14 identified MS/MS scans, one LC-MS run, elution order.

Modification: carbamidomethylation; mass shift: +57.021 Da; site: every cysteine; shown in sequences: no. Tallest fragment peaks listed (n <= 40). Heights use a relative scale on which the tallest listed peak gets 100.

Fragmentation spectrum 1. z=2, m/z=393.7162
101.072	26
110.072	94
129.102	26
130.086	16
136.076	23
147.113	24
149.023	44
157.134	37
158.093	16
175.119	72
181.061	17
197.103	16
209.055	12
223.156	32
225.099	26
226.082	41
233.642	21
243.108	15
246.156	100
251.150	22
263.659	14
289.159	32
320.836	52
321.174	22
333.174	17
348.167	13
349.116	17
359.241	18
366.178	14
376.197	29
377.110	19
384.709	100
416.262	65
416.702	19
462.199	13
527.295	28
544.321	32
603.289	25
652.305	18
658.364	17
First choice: QNQGLAR
Confidence in the match: confident
Monoisotopic mass: 785.4144 Da | Precursor error: +4.4 ppm | Precursor neutral mass: 785.418 Da
Assigned peaks: 175.119 y(1), 246.156 y(2), 359.241 y(3), 416.262 y(4), 544.321 y(5), 658.364 y(6), 243.108 b(2), 158.093 y(1)-NH3, 527.295 y(5)-NH3, 321.174 y(6)-NH3++, 225.099 b(2)-H2O, 226.082 b(2)-NH3, 101.072 a(1), 384.709 precursor-H2O++

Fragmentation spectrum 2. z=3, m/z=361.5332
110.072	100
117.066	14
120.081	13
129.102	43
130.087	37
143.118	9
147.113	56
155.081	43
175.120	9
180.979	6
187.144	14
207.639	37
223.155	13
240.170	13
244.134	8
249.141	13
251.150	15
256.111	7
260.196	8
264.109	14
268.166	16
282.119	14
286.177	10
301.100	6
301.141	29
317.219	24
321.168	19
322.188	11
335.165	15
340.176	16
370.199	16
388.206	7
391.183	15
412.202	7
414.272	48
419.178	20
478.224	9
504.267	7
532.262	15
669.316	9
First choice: SGHHIHPGIK
Confidence in the match: confident
Monoisotopic mass: 1081.5781 Da | Precursor error: -0.3 ppm | Precursor neutral mass: 1081.578 Da
Assigned peaks: 147.113 y(1), 260.196 y(2), 317.219 y(3), 414.272 y(4), 207.639 y(4)++, 282.119 b(3), 419.178 b(4), 532.262 b(5), 669.316 b(6), 335.165 b(6)++, 412.202 b(8)++, 129.102 y(1)-H2O, 130.087 y(1)-NH3, 264.109 b(3)-H2O, 117.066 a(2), 391.183 a(4), 504.267 a(5), 155.081 internal PG, 223.155 internal HI-CO, 251.150 internal HI, 268.166 internal PGI, 388.206 internal HHI, 110.072 Imm-H

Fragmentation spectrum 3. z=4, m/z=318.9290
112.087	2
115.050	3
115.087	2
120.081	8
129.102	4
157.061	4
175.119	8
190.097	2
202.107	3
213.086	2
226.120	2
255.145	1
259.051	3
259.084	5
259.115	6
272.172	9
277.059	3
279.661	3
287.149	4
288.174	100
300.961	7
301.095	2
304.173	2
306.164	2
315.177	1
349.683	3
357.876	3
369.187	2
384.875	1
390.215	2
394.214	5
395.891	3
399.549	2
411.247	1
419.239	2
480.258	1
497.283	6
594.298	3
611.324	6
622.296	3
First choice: SNKRPDFRPR
Confidence in the match: confident
Monoisotopic mass: 1271.6847 Da | Precursor error: +1.7 ppm | Precursor neutral mass: 1271.687 Da
Assigned peaks: 175.119 y(1), 272.172 y(2), 288.174 y(4)++, 394.214 y(6)++, 315.177 y(7)+++, 357.876 y(8)+++, 395.891 y(9)+++, 349.683 b(6)++, 255.145 y(2)-NH3, 411.247 y(3)-NH3, 279.661 y(4)-NH3++, 213.086 internal PD, 369.187 internal RPD, 497.283 internal KRPD, 112.087 Imm-R-NH3, 120.081 Imm-F

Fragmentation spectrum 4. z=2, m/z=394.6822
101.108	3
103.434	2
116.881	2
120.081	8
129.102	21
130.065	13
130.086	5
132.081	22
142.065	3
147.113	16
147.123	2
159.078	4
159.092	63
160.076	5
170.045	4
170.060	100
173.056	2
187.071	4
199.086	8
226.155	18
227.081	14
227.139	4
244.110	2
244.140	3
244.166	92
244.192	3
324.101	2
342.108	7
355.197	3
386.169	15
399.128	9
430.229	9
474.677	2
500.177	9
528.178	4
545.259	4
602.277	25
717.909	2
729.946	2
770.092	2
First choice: WGDGEPK
Confidence in the match: confident
Monoisotopic mass: 787.3501 Da | Precursor error: -0.3 ppm | Precursor neutral mass: 787.350 Da
Assigned peaks: 147.113 y(1), 244.166 y(2), 430.229 y(4), 545.259 y(5), 602.277 y(6), 244.110 b(2), 129.102 y(1)-H2O, 130.086 y(1)-NH3, 226.155 y(2)-H2O, 227.139 y(2)-NH3, 355.197 y(3)-H2O, 386.169 precursor-NH3++, 159.078 internal GE-CO, 173.056 internal GD, 187.071 internal GE, 101.108 Imm-K, 159.092 Imm-W

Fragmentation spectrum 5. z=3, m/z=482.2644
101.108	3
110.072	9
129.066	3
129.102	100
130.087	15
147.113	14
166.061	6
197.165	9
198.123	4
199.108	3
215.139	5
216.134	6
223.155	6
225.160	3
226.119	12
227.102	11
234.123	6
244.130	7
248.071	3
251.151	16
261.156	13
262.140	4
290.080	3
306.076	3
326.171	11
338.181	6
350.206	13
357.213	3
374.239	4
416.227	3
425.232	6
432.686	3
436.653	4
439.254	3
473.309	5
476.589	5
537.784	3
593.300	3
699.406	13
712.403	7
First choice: KIECSKPEVLNK
Confidence in the match: confident
Monoisotopic mass: 1443.7756 Da | Precursor error: -2.9 ppm | Precursor neutral mass: 1443.771 Da
Assigned peaks: 147.113 y(1), 261.156 y(2), 374.239 y(3), 473.309 y(4), 699.406 y(6), 350.206 y(6)++, 537.784 y(9)++, 129.102 y(1)-H2O, 130.087 y(1)-NH3, 244.130 y(2)-NH3, 357.213 y(3)-NH3, 593.300 y(10)-H2O++, 225.160 b(2)-NH3, 101.108 a(1), 476.589 precursor-NH3+++, 326.171 internal PEV, 439.254 internal PEVL

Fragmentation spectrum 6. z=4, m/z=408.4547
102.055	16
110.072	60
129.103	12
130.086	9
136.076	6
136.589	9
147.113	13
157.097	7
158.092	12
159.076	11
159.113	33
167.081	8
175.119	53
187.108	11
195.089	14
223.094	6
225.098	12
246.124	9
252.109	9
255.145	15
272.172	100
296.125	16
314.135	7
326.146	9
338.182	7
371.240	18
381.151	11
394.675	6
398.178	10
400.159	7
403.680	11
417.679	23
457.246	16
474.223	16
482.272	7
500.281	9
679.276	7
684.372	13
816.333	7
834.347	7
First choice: HGGEQTSHIPSEVPR
Confidence in the match: confident
Monoisotopic mass: 1629.7859 Da | Precursor error: +2.3 ppm | Precursor neutral mass: 1629.790 Da
Assigned peaks: 175.119 y(1), 272.172 y(2), 136.589 y(2)++, 371.240 y(3), 500.281 y(4), 684.372 y(6), 195.089 b(2), 252.109 b(3), 381.151 b(4), 834.347 b(8), 417.679 b(8)++, 474.223 b(9)++, 158.092 y(1)-NH3, 255.145 y(2)-NH3, 482.272 y(4)-H2O, 679.276 b(7)-H2O, 816.333 b(8)-H2O, 225.098 internal SH, 296.125 internal PSE-H2O, 314.135 internal PSE, 326.146 internal TSH, 338.182 internal SHI, 102.055 Imm-E, 110.072 Imm-H

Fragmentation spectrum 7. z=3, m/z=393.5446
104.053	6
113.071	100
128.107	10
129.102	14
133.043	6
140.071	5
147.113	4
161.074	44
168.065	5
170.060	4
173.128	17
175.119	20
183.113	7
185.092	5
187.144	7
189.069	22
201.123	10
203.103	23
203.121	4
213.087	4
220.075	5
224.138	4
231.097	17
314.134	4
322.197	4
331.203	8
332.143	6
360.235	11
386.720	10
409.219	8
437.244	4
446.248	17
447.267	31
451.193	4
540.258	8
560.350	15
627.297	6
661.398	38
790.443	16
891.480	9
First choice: GMVTETISGKR
Confidence in the match: confident
Monoisotopic mass: 1177.6125 Da | Precursor error: -0.5 ppm | Precursor neutral mass: 1177.612 Da
Assigned peaks: 175.119 y(1), 360.235 y(3), 447.267 y(4), 224.138 y(4)++, 560.350 y(5), 661.398 y(6), 331.203 y(6)++, 790.443 y(7), 891.480 y(8), 446.248 y(8)++, 189.069 b(2), 322.197 y(6)-H2O++, 386.720 y(7)-H2O++, 437.244 y(8)-H2O++, 161.074 a(2), 173.128 internal VT-CO, 183.113 internal VT-H2O, 201.123 internal VT, 203.103 internal TE-CO, 213.087 internal TE-H2O, 231.097 internal TE, 314.134 internal TET-H2O, 332.143 internal TET, 104.053 Imm-M

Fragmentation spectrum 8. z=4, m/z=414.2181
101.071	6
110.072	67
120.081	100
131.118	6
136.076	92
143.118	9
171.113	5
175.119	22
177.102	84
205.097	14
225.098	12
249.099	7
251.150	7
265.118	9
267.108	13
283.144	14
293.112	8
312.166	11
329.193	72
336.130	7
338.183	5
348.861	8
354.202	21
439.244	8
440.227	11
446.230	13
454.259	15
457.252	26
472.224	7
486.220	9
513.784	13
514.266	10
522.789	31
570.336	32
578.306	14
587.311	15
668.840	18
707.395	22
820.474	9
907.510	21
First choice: LGFYEHSLHLQPGR
Confidence in the match: confident
Monoisotopic mass: 1652.8423 Da | Precursor error: +0.6 ppm | Precursor neutral mass: 1652.843 Da
Assigned peaks: 175.119 y(1), 329.193 y(3), 457.252 y(4), 570.336 y(5), 707.395 y(6), 354.202 y(6)++, 820.474 y(7), 907.510 y(8), 454.259 y(8)++, 522.789 y(9)++, 348.861 y(9)+++, 587.311 y(10)++, 668.840 y(11)++, 446.230 y(11)+++, 171.113 b(2), 312.166 y(3)-NH3, 439.244 y(4)-H2O, 440.227 y(4)-NH3, 513.784 y(9)-H2O++, 578.306 y(10)-H2O++, 143.118 a(2), 177.102 internal GF-CO, 205.097 internal GF, 225.098 internal HS, 249.099 internal EH-H2O, 251.150 internal LH, 265.118 internal YE-CO, 267.108 internal EH, 293.112 internal YE, 338.183 internal HSL, 101.071 Imm-Q, 110.072 Imm-H, 120.081 Imm-F, 136.076 Imm-Y

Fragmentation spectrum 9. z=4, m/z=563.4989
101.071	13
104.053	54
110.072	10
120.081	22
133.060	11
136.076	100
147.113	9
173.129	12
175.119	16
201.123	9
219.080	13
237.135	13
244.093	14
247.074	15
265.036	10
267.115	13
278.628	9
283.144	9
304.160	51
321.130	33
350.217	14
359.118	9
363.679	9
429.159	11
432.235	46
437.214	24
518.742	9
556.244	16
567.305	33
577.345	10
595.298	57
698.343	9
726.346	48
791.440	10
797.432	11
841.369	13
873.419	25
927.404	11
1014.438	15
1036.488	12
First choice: RFQYMDQDMYFGLHDER
Confidence in the match: confident
Monoisotopic mass: 2249.9623 Da | Precursor error: +1.9 ppm | Precursor neutral mass: 2249.966 Da
Assigned peaks: 175.119 y(1), 304.160 y(2), 556.244 y(4), 278.628 y(4)++, 873.419 y(7), 437.214 y(7)++, 1036.488 y(8), 518.742 y(8)++, 432.235 b(3), 595.298 b(4), 726.346 b(5), 363.679 b(5)++, 841.369 b(6), 567.305 a(4), 698.343 a(5), 219.080 internal MD-CO, 244.093 internal DQ, 247.074 internal MD, 359.118 internal DQD, 101.071 Imm-Q, 104.053 Imm-M, 110.072 Imm-H, 120.081 Imm-F, 136.076 Imm-Y

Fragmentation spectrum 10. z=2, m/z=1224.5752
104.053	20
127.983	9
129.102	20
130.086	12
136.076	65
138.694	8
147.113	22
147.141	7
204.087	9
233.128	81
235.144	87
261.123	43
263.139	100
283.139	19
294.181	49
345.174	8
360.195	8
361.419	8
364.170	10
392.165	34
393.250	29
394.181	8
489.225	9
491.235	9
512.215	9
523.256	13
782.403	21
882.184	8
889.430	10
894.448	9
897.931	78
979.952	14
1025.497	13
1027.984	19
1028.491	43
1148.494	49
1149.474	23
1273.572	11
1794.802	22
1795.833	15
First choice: YVMPYPGQTEEKNEPYEVFK
Confidence in the match: probable
Monoisotopic mass: 2447.1355 Da | Precursor error: +0.1 ppm | Precursor neutral mass: 2447.136 Da
Assigned peaks: 147.113 y(1), 294.181 y(2), 393.250 y(3), 782.403 y(6), 1025.497 y(8), 897.931 y(15)++, 1027.984 y(17)++, 263.139 b(2), 394.181 b(3), 491.235 b(4), 129.102 y(1)-H2O, 130.086 y(1)-NH3, 235.144 a(2), 233.128 internal PY-CO, 261.123 internal PY, 283.139 internal PGQ, 392.165 internal MPY, 104.053 Imm-M, 136.076 Imm-Y, 1028.491 y(17)++ M+1

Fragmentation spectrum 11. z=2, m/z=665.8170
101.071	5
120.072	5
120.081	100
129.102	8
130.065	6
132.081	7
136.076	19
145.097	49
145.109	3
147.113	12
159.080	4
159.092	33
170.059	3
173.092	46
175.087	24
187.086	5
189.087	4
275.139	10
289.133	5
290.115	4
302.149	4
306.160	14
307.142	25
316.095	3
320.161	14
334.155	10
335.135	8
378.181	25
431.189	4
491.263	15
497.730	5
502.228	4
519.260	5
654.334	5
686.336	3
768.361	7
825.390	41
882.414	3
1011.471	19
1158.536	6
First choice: TAFWGNYLACK
Confidence in the match: confident
Monoisotopic mass: 1329.6176 Da | Precursor error: +1.4 ppm | Precursor neutral mass: 1329.619 Da
Assigned peaks: 147.113 y(1), 307.142 y(2), 378.181 y(3), 491.263 y(4), 654.334 y(5), 768.361 y(6), 825.390 y(7), 1011.471 y(8), 1158.536 y(9), 173.092 b(2), 320.161 b(3), 129.102 y(1)-H2O, 289.133 y(2)-H2O, 290.115 y(2)-NH3, 497.730 y(8)-NH3++, 302.149 b(3)-H2O, 145.097 a(2), 306.160 internal FW-CO, 334.155 internal FW, 335.135 internal GNY, 120.081 Imm-F, 136.076 Imm-Y, 159.092 Imm-W

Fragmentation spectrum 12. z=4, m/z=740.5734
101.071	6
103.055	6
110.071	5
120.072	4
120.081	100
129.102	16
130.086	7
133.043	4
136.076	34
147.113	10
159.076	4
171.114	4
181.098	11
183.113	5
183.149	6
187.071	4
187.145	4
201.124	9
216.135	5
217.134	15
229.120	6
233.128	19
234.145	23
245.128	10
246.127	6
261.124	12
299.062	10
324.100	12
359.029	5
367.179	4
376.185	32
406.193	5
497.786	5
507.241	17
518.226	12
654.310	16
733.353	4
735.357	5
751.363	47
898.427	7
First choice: YCTTLQYSDASSHDTAPYFPFTGDSK
Confidence in the match: probable
Monoisotopic mass: 2958.2654 Da | Precursor error: -0.3 ppm | Precursor neutral mass: 2958.264 Da
Assigned peaks: 147.113 y(1), 234.145 y(2), 406.193 y(4), 507.241 y(5), 654.310 y(6), 751.363 y(7), 376.185 y(7)++, 898.427 y(8), 324.100 b(2), 129.102 y(1)-H2O, 130.086 y(1)-NH3, 216.135 y(2)-H2O, 733.353 y(7)-H2O, 367.179 y(7)-H2O++, 159.076 internal AS, 187.071 internal DA, 217.134 internal FP-CO, 233.128 internal PY-CO, 245.128 internal FP, 261.124 internal PY, 518.226 internal PFTGD, 101.071 Imm-Q, 110.071 Imm-H, 120.081 Imm-F, 133.043 Imm-C(cam), 136.076 Imm-Y

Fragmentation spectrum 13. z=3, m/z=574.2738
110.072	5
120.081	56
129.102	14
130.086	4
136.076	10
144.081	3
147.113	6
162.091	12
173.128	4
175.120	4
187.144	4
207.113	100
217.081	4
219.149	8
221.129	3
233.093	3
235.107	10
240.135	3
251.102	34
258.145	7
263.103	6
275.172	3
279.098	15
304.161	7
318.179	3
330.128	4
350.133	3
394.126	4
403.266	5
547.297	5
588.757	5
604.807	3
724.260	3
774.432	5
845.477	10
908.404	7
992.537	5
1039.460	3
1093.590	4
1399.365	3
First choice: SFDYDTFAEELKQK
Confidence in the match: confident
Monoisotopic mass: 1719.7992 Da | Precursor error: +0.2 ppm | Precursor neutral mass: 1719.800 Da
Assigned peaks: 147.113 y(1), 275.172 y(2), 403.266 y(3), 774.432 y(6), 845.477 y(7), 992.537 y(8), 1093.590 y(9), 547.297 y(9)++, 604.807 y(10)++, 235.107 b(2), 350.133 b(3), 129.102 y(1)-H2O, 130.086 y(1)-NH3, 258.145 y(2)-NH3, 207.113 a(2), 217.081 internal DT, 251.102 internal DY-CO, 263.103 internal FD, 279.098 internal DY, 330.128 internal AEE, 394.126 internal DYD, 120.081 Imm-F, 136.076 Imm-Y

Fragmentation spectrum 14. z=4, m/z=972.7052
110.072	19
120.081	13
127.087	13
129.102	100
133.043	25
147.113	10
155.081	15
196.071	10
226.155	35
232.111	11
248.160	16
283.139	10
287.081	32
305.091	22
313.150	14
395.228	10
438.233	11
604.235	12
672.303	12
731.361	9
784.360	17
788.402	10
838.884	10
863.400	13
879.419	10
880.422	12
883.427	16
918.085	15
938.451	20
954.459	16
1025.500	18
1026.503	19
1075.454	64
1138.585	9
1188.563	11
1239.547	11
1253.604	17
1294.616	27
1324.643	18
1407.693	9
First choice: GSCVEAMKPDPKPDGLSEHYDIHADIAAVCQTFTK
Confidence in the match: probable
Monoisotopic mass: 3886.7964 Da | Precursor error: -1.2 ppm | Precursor neutral mass: 3886.792 Da
Assigned peaks: 147.113 y(1), 248.160 y(2), 395.228 y(3), 784.360 y(6), 883.427 y(7), 954.459 y(8), 1025.500 y(9), 1138.585 y(10), 1253.604 y(11), 1324.643 y(12), 731.361 y(13)++, 1188.563 y(21)++, 1294.616 y(23)++, 863.400 y(23)+++, 938.451 y(25)+++, 305.091 b(3), 604.235 b(6), 1075.454 b(10), 129.102 y(1)-H2O, 287.081 b(3)-H2O, 226.155 internal KP, 438.233 internal KPDP, 110.072 Imm-H, 120.081 Imm-F, 133.043 Imm-C(cam), 1026.503 y(9) M+1

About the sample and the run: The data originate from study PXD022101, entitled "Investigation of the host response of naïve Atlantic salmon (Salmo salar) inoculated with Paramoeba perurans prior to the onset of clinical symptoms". This one is from Salmo salar. Recorded for this sample: material: blood serum. Enzymatic digestion was performed using trypsin. Mass spectrometer Q Exactive, fragmentation HCD.